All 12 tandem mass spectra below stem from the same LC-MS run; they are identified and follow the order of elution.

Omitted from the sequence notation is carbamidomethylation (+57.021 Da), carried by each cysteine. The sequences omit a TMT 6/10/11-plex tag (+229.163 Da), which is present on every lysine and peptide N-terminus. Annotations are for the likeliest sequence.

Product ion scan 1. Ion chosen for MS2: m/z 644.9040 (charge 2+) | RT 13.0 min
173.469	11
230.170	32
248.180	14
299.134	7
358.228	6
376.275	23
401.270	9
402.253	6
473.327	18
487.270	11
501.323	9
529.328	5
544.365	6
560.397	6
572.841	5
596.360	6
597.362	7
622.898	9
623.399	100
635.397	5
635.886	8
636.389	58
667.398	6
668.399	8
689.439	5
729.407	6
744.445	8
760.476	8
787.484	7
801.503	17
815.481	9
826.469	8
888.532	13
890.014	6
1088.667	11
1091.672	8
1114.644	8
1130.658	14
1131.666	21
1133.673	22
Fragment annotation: 636.389 [precursor-NH3²⁺ M+1], 230.170 [cleaved tag], 376.275 [y1], 473.327 [y2], 501.323 [b3], 815.481 [b7], 744.445 [b6], 635.886 [precursor-NH3²⁺], 787.484 [y6], 402.253 [b2], 544.365 [y3], 635.397 [precursor-H2O²⁺]
Top hit: TAVSGVAPK with an M+1 precursor, very strong
Molecular formula: C52[13C]8H104N12[15N]2O16; Calculated mass: 1286.7964 Da; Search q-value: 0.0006

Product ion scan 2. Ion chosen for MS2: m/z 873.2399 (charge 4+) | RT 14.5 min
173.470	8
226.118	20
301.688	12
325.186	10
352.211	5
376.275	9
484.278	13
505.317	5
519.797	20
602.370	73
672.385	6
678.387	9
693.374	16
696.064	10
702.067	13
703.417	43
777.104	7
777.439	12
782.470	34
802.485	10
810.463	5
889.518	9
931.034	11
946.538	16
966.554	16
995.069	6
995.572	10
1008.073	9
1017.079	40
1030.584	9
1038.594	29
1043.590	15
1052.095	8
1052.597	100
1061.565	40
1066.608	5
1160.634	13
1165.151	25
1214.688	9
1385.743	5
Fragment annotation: 1052.597 [b18²⁺], 602.370 [y3], 703.417 [y4], 1017.079 [b17²⁺], 1061.565 [y8], 782.470 [b12²⁺], 1038.594 [b9], 1165.151 [b20²⁺], 519.797 [b9²⁺], 226.118 [internal PQ], 946.538 [y7], 966.554 [b16²⁺], 693.374 [y11²⁺], 1043.590 [b18-H2O²⁺], 702.067 [b18³⁺], 1160.634 [y9], 484.278 [b8²⁺], 301.688 [y3²⁺], 777.439 [b20³⁺ M+1], 931.034 [b15²⁺], 325.186 [internal PQV], 802.485 [y5], 376.275 [y1], 678.387 [b17³⁺], 1214.688 [b21²⁺], 1008.073 [b17-H2O²⁺], 889.518 [y6], 777.104 [b20³⁺], 352.211 [y4²⁺], 1385.743 [y11], 505.317 [y2]
Top hit: RPEAAAAAAPAKPAEATAPQVN[+0.9840]GSVTPEK with an M+1 precursor, strong
Molecular formula: C144[13C]12H257N38[15N]3O48; Calculated mass: 3487.9243 Da

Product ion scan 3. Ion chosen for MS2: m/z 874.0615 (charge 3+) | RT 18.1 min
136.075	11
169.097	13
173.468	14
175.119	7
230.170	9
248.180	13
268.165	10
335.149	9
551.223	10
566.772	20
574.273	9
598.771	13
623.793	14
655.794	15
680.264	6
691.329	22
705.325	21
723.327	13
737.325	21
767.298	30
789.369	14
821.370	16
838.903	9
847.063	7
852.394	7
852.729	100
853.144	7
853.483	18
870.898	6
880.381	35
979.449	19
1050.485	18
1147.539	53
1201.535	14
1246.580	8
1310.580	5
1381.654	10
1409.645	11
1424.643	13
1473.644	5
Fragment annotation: 852.729 [precursor-CH4SO³⁺], 1147.539 [y10], 880.381 [y7], 767.298 [y6], 737.325 [b11²⁺], 979.449 [y8], 1050.485 [y9], 821.370 [b13²⁺], 655.794 [b10²⁺], 598.771 [b8²⁺], 169.097 [internal PA], 1424.643 [y13], 136.075 [imm(Y)], 1409.645 [b11-CH4SO], 268.165 [internal PAV], 551.223 [y4], 574.273 [y10²⁺], 230.170 [cleaved tag], 335.149 [y2], 1246.580 [b10-CH4SO], 175.119 [y1], 870.898 [b14²⁺], 680.264 [y5], 1310.580 [b10], 1473.644 [b11]
Top hit: YRPM[+15.9949]ACGDGGYPAVLSESECR, very strong
Molecular formula: C106[13C]4H171N30[15N]O37S3; Calculated mass: 2619.1719 Da; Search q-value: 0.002; Specificity: one end was not made by the enzyme

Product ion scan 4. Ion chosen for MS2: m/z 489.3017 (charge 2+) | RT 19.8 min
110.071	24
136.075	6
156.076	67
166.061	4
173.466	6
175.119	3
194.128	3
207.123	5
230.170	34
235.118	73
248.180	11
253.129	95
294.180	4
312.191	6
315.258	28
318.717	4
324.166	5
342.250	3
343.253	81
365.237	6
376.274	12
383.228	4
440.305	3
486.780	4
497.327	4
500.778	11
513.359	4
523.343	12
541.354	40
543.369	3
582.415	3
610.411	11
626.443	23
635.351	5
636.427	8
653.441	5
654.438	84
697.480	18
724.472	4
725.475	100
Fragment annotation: 725.475 [b5], 253.129 [y2], 654.438 [b4], 343.253 [b1], 235.118 [y2-H2O], 156.076 [y1], 541.354 [b3], 230.170 [cleaved tag], 315.258 [a1], 110.071 [imm(H)], 626.443 [a4], 697.480 [a5], 523.343 [b3-H2O], 636.427 [b4-H2O], 312.191 [internal PTL], 324.166 [y3], 635.351 [y6], 383.228 [internal PTLA], 513.359 [a3], 294.180 [internal PTL-H2O], 440.305 [b2]
Top hit: IPTLAPH, very strong
Molecular formula: C43[13C]4H77N10[15N]O11; Calculated mass: 976.5909 Da; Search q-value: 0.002; Specificity: one end was not made by the enzyme

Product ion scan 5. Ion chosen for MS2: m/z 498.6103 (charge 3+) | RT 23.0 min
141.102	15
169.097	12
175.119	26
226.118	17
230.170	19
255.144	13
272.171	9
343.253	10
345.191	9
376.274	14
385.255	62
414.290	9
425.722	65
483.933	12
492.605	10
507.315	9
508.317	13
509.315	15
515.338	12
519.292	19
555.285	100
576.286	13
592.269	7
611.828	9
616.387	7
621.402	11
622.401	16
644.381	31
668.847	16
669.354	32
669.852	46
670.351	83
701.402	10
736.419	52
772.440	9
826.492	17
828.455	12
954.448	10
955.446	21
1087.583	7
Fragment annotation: 425.722 [y8²⁺], 385.255 [y3], 644.381 [b4], 175.119 [y1], 230.170 [cleaved tag], 255.144 [y2-NH3], 576.286 [y11²⁺], 515.338 [b3], 701.402 [b5], 492.605 [precursor-H2O³⁺], 343.253 [b1], 772.440 [b6], 272.171 [y2], 414.290 [b2], 616.387 [a4], 592.269 [y5-NH3]
Top hit: IATEGALSDLPR, carrying a sodium ion in place of a proton (+21.982 Da) at an undetermined site, strong

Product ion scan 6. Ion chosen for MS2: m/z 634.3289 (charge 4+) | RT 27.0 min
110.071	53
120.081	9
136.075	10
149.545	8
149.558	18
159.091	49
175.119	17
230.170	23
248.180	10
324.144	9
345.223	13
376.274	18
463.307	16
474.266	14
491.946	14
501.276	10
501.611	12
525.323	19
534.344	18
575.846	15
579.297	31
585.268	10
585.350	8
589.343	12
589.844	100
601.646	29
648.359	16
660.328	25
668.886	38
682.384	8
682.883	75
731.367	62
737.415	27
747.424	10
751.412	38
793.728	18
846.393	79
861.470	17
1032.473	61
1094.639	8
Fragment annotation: 589.844 [b6²⁺], 846.393 [y8], 682.883 [b7²⁺], 731.367 [y7], 1032.473 [y9], 110.071 [imm(H)], 159.091 [imm(W)], 751.412 [b8²⁺], 579.297 [b3], 601.646 [b10³⁺], 660.328 [y6], 230.170 [cleaved tag], 525.323 [b5²⁺], 175.119 [y1], 474.266 [y4], 345.223 [y3], 501.611 [b8³⁺ M+1], 501.276 [b8³⁺], 585.268 [y10²⁺], 324.144 [internal WH], 120.081 [imm(F)]
Top hit: FSDLKEWHWDAGEEGIR with an M+1 precursor, very strong
Molecular formula: C110[13C]8H171N27[15N]2O33; Calculated mass: 2532.2803 Da; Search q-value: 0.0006

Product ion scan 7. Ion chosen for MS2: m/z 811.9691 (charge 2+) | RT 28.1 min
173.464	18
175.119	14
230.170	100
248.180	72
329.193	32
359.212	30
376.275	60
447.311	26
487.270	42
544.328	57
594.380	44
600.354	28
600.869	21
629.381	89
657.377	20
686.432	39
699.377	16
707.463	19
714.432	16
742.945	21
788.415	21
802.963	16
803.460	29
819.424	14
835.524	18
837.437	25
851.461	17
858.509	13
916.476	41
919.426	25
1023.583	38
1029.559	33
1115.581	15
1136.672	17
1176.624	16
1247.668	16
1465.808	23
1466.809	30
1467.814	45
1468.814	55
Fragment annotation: 230.170 [cleaved tag], 629.381 [a4], 376.275 [y1], 594.380 [y3], 487.270 [b2], 916.476 [b6], 1023.583 [y7], 1029.559 [b7], 359.212 [b1], 803.460 [precursor-NH3²⁺], 600.354 [b3], 447.311 [y2], 788.415 [b5], 657.377 [b4], 707.463 [y4], 835.524 [y5], 1136.672 [y8], 1176.624 [b8], 1247.668 [b9], 802.963 [precursor-H2O²⁺]
Top hit: EQLGMQIFAK, very strong
Molecular formula: C68[13C]8H125N15[15N]2O19S; Calculated mass: 1621.9267 Da; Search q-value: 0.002

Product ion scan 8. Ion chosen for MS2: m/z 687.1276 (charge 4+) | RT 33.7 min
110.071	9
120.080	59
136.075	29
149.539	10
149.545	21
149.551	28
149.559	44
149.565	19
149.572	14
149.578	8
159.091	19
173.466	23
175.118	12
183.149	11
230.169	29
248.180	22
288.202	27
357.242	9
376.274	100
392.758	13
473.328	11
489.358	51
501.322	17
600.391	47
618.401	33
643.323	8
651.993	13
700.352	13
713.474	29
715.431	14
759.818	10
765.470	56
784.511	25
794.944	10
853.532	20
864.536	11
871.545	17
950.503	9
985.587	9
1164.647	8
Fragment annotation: 376.274 [y1], 120.080 [imm(F)], 765.470 [y4], 489.358 [y2], 600.391 [b4], 618.401 [y3], 230.169 [cleaved tag], 713.474 [b5], 136.075 [imm(Y)], 784.511 [b6], 853.532 [b7-H2O], 501.322 [b3], 871.545 [b7], 864.536 [y5], 473.328 [a3], 1164.647 [y8]
Top hit: ASIVLASFGSAQGYN[+0.9840]GQVFEIK, strong
Molecular formula: C120[13C]8H199N27[15N]2O37; Calculated mass: 2744.4791 Da

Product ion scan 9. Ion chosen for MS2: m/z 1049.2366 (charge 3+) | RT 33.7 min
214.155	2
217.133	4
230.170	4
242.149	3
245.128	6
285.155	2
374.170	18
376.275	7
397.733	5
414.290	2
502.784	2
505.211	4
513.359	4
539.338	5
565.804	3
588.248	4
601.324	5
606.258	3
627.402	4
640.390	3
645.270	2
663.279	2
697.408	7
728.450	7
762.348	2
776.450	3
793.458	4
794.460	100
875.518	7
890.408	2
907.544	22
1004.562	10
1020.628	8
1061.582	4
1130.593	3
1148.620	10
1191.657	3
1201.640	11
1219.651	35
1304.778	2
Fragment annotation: 794.460 [y5], 1219.651 [b10], 907.544 [y6], 374.170 [internal PFE], 1201.640 [b10-H2O], 1148.620 [b9], 1004.562 [b7], 1020.628 [y7], 875.518 [b6], 376.275 [y1], 728.450 [b5], 697.408 [y4], 245.128 [internal PF], 539.338 [y2], 397.733 [y5²⁺], 513.359 [b3], 217.133 [internal PF-CO], 627.402 [b4], 1061.582 [b8], 230.170 [cleaved tag], 640.390 [y3], 776.450 [y5-H2O], 1130.593 [b9-H2O], 242.149 [internal QI], 1191.657 [a10], 285.155 [internal AVN], 414.290 [b2], 214.155 [internal QI-CO], 1304.778 [y10]
Top hit: LAVNTFEGSAPFEM[+15.9949]TGVQIIPGTYK with an M+1 precursor, strong
Molecular formula: C138[13C]8H228N30[15N]2O42S; Calculated mass: 3143.6619 Da; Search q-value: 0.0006

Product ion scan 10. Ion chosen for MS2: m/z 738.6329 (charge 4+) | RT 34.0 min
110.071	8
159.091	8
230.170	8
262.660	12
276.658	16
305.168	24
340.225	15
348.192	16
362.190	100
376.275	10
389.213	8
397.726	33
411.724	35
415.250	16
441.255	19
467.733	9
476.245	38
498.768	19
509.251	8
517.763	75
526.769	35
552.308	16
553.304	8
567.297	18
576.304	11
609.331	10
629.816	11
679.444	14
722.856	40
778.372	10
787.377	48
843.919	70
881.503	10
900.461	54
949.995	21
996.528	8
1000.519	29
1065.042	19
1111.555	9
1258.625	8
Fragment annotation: 362.190 [b5²⁺], 517.763 [b8-H2O²⁺], 843.919 [y11²⁺], 900.461 [y12²⁺], 787.377 [y10²⁺], 722.856 [y9²⁺], 476.245 [b7²⁺], 411.724 [b6²⁺], 526.769 [b8²⁺], 1000.519 [y14²⁺], 305.168 [b4²⁺], 949.995 [y13²⁺], 498.768 [y6²⁺], 1065.042 [y15²⁺], 441.255 [y5²⁺], 567.297 [b9-H2O²⁺], 276.658 [b3²⁺], 552.308 [b3], 415.250 [b2], 340.225 [y3²⁺], 679.444 [y3], 576.304 [b9²⁺], 629.816 [y8²⁺], 881.503 [y5], 778.372 [y10-H2O²⁺], 609.331 [b4], 467.733 [b7-NH3²⁺], 1111.555 [y7], 996.528 [y6], 1258.625 [y8], 159.091 [imm(W)], 230.170 [cleaved tag], 110.071 [imm(H)]
Top hit: ANHGNVETVIIEWFDDSDKFR with an M+1 precursor, very strong
Molecular formula: C127[13C]8H202N32[15N]2O40; Calculated mass: 2949.5027 Da; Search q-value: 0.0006

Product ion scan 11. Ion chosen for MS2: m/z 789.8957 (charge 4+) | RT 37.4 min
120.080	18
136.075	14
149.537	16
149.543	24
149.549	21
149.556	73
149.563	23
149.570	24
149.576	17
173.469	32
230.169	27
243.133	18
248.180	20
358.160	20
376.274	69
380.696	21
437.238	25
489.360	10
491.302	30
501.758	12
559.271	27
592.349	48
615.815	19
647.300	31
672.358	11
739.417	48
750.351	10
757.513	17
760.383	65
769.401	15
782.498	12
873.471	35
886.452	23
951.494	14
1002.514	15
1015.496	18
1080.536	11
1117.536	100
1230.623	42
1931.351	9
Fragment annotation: 1117.536 [b7], 376.274 [y1], 760.383 [b4], 592.349 [y3], 739.417 [y4], 1230.623 [b8], 873.471 [b5], 647.300 [b3], 491.302 [y2], 230.169 [cleaved tag], 886.452 [y5], 358.160 [internal LED], 243.133 [internal LE], 1015.496 [y6], 120.080 [imm(F)], 1002.514 [b6], 951.494 [y6-CH4SO], 750.351 [y11²⁺]
Top hit: ECQLLEDLIEAIGQGNQEM[+15.9949]FTDK with an M+1 precursor, very strong
Molecular formula: C129[13C]8H221N31[15N]2O47S2; Calculated mass: 3154.5568 Da; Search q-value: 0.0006

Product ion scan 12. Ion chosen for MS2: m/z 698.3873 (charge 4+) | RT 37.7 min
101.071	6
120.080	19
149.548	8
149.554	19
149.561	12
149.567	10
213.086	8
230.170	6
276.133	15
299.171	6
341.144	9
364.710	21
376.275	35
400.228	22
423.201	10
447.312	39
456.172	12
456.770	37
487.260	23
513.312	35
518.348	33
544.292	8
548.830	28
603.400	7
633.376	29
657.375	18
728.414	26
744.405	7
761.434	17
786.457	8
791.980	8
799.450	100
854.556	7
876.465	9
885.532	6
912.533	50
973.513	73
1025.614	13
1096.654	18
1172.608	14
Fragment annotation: 799.450 [b6], 973.513 [y7], 912.533 [b7], 447.312 [y2], 376.275 [y1], 518.348 [y3], 633.376 [y4], 728.414 [b5], 487.260 [y7²⁺], 120.080 [imm(F)], 657.375 [b4], 1096.654 [b9], 761.434 [y5], 276.133 [internal FQ], 1172.608 [y9], 1025.614 [b8], 456.172 [internal PDQD], 423.201 [internal FFQ], 876.465 [y6], 341.144 [internal QPD], 213.086 [internal PD], 544.292 [b3], 744.405 [y5-NH3], 299.171 [internal QVA], 230.170 [cleaved tag], 101.071 [imm(Q)]
Top hit: NAELAAILAFFQVAQPDQDAAK with an M+1 precursor, very strong
Molecular formula: C121[13C]8H203N29[15N]2O37; Calculated mass: 2788.5165 Da; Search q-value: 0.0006

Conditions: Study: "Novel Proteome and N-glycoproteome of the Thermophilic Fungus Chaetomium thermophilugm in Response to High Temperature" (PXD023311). This sample is of Thermochaetoides thermophila origin. Recorded for this sample: strain: CGMCC 3.17990; material: mycelium; medium: CCM medium; time: 3 days growth; temperature: 30, 50 and 55 °C mixed in one TMT set; fraction: 16. Digestion enzyme: trypsin. Fragmentation: HCD; instrument: Q Exactive Plus.